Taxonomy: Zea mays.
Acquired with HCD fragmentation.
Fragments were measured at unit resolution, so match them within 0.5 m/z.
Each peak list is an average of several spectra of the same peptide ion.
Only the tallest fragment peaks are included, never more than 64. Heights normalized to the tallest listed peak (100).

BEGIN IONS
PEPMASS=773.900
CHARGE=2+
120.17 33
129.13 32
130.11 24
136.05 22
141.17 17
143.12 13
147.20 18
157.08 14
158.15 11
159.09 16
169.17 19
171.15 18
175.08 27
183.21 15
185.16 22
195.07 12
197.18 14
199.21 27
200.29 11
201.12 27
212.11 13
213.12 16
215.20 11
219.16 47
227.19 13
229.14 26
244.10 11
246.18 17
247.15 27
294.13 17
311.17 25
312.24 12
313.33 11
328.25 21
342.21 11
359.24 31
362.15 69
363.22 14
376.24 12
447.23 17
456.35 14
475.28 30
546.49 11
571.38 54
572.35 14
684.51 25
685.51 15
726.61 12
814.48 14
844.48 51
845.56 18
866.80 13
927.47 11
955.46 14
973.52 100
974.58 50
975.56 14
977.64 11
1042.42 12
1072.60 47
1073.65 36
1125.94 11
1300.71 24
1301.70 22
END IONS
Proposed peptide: FVDLVEC(+57.02)LPDIAR (very strong, 99%)
Modifications: carbamidomethylation on C7 | Calculated monoisotopic mass: 1545.7861 Da | Matched intensity: 51% | Cleavages seen: 10 of 12 | Order taken from the database: F1-V2, P9-D10
Assignments:
| m/z | ion |
|---|---|
| 175.08 | y1 |
| 246.18 | y2 |
| 359.24 | y3 |
| 571.38 | y5 |
| 684.51 | y6 |
| 844.48 | y7 |
| 973.52 | y8 |
| 1072.60 | y9 |
| 1300.71 | y11 |
| 247.15 | b2 |
| 362.15 | b3 |
| 475.28 | b4 |
| 157.08 | y1-H2O |
| 456.35 | y4-H2O |
| 955.46 | y8-H2O |
| 219.16 | a2 |
| 447.23 | a4 |
| 229.14 | b2-H2O or y2-NH3 |
| 363.22 | b3 isotope |
| 572.35 | y5 isotope |
| 845.56 | y7 isotope |
| 974.58 | y8 isotope |